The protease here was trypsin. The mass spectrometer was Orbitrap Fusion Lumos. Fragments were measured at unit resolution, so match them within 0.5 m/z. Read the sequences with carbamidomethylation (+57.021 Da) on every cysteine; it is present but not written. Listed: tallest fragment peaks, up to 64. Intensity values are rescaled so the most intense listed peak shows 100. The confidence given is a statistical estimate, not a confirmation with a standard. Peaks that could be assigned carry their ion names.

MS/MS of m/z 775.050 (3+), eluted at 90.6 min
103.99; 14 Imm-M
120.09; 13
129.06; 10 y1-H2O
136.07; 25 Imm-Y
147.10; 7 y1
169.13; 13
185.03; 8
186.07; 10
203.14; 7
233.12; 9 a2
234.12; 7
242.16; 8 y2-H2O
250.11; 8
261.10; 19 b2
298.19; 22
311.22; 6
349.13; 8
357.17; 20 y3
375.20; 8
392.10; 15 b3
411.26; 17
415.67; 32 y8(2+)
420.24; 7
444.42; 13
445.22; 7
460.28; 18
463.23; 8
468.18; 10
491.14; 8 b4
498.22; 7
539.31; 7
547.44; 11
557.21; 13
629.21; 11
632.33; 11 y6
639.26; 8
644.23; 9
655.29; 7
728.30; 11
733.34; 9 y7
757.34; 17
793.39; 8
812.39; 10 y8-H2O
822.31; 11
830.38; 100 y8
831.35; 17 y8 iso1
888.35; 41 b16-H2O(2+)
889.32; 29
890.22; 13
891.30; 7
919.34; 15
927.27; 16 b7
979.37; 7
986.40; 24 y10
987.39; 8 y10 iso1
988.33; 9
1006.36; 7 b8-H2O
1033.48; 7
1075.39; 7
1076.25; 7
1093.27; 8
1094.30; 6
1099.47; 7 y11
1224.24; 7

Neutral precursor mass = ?
Multiplying (m/z − 1.00728) by 3 gives a neutral mass of 2322.128 Da.

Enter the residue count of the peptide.
Its length is 21 residues.

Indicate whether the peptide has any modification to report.
No, none.

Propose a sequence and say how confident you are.
MEMVYCLPAELGVPTTSSPLK
Confidence: very high, 99%

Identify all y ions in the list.
y1, y3, y6, y7, y8, y10 and y11.

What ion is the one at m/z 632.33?
m/z 632.33 is y6: the last 6 residues (TSSPLK), charge 1+.